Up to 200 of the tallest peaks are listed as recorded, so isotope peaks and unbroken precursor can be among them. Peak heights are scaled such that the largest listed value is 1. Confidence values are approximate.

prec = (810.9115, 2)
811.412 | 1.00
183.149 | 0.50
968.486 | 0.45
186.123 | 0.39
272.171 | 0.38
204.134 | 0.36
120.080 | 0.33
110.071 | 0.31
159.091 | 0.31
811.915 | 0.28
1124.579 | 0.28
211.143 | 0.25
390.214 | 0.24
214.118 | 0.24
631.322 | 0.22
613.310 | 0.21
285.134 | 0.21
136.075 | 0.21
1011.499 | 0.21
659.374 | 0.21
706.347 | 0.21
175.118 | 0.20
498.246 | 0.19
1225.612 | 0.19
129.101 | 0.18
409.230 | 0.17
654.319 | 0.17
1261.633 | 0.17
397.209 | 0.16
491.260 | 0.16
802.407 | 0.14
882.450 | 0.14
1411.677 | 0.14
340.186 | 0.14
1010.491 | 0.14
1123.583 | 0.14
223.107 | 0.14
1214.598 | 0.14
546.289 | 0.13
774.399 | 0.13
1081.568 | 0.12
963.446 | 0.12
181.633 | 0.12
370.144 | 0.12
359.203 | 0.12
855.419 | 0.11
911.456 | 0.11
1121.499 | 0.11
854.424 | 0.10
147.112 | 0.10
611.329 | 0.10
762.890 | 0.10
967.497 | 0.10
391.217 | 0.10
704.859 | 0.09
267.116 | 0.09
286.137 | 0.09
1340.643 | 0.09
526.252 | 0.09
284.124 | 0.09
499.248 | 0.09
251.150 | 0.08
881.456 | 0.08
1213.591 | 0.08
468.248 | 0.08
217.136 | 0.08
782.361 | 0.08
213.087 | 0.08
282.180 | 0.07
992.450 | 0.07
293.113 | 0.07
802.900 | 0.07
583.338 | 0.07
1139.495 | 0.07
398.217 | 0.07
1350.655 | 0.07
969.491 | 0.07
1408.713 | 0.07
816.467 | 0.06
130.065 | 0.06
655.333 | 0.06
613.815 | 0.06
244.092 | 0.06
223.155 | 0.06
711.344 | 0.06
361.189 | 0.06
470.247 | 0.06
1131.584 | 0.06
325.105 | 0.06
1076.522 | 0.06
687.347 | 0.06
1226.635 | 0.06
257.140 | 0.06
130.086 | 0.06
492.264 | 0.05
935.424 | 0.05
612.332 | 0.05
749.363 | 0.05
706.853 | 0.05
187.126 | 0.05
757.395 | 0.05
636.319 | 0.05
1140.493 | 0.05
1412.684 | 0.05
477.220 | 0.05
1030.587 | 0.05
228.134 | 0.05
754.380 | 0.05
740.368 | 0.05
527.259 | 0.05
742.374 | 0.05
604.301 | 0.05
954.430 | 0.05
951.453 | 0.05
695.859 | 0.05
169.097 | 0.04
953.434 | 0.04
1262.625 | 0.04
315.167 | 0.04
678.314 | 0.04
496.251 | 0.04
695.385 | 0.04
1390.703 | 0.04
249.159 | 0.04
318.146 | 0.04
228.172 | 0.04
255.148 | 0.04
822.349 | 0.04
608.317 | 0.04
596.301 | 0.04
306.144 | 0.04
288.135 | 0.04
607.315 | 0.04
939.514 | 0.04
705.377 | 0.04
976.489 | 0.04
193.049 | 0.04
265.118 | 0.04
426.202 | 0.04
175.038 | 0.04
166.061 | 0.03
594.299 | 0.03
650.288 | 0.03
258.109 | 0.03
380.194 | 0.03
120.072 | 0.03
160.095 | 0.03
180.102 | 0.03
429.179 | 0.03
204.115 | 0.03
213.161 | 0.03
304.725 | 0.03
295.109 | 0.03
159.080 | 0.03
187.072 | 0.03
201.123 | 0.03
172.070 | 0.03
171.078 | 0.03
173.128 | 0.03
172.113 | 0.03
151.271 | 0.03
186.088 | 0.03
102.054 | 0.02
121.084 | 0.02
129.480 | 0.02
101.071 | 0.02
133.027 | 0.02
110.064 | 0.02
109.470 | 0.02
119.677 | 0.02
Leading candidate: NVFHLEGGIYTWGK 99%
Molecular formula: C77H109N19O20
Calculated monoisotopic mass: 1619.8096 Da
Error: -0.7 ppm
Intensity explained: 31%
Source protein: Rhodanese-like domain-containing protein 14, chloroplastic (At4g27700, Q94A65)
Location: 200-213
Species: Arabidopsis thaliana
Observed mass: 1619.808 Da
Residues whose order the peaks leave open: N1-V2
Peak labels: 102.054 = immonium E; 110.071 = immonium H; 120.080 = immonium F; 121.084 = immonium F M+1; 129.101 = y1-H2O; 130.086 = y1-NH3; 136.075 = immonium Y; 147.112 = y1; 159.091 = immonium W; 160.095 = immonium W M+1; 186.123 = a2; 187.126 = a2 M+1; 204.134 = y2; 214.118 = b2; 228.134 = internal-GGI; 244.092 = internal-EGG; 361.189 = b3; 380.194 = internal-HLE; 390.214 = y3; 391.217 = y3 M+1; 398.217 = internal-FHL; 470.247 = a4; 491.260 = y4; 492.264 = y4 M+1; 498.246 = b4; 499.248 = b4 M+1; 527.259 = internal-FHLE; 583.338 = a5; 594.299 = b5-NH3; 611.329 = b5; 612.332 = b5 M+1; 636.319 = y5-H2O; 654.319 = y5; 740.368 = b6; 802.407 = precursor-NH3++; 854.424 = b8; 881.456 = y8; 967.497 = b9; 1010.491 = y9; 1123.583 = y10; 1213.591 = b11-H2O; 1214.598 = b11-NH3

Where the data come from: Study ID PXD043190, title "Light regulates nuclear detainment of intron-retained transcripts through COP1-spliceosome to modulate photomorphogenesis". The specimen is from Arabidopsis thaliana. The sample: genotype: DCS3 overexpression (HA tag); treatment: immunoprecipitation bait DCS3 (HA tag). Digest: trypsin. Run on Orbitrap Fusion, fragmented with HCD.